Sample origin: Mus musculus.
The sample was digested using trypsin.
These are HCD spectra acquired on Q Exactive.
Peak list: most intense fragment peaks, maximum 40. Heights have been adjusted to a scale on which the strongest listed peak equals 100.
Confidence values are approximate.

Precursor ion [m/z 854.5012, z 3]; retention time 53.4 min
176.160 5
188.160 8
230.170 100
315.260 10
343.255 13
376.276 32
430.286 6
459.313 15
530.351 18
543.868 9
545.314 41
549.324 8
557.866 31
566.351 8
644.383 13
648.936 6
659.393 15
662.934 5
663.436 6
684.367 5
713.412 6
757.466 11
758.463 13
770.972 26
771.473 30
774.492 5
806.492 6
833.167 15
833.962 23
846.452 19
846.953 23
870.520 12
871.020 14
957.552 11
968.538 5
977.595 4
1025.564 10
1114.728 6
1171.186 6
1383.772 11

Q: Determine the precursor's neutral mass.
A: The expression (m/z − 1.00728) × 3 evaluates to 2560.482 Da.

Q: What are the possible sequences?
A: [TMT6plex]-LSDVLK[TMT6plex]PLTDAQVEAM[Oxidation]K[TMT6plex]
ID confidence: 99%

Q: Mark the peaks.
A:
230.170 → intact tag
315.260 → a1
343.255 → b1
376.276 → y1
430.286 → b2
459.313 → y2-CH4SO
530.351 → y3-CH4SO
545.314 → b3
557.866 → b6^2
644.383 → b4
659.393 → y4-CH4SO
662.934 → b8^2
663.436 → b8^2 iso1
757.466 → b5
758.463 → y5-CH4SO
770.972 → b10^2
771.473 → b10^2 iso1
806.492 → b11^2
833.167 → p-CH4SO^3
870.520 → b12^2
871.020 → b12^2 iso1
957.552 → y7-CH4SO
1114.728 → b6
1383.772 → y11-CH4SO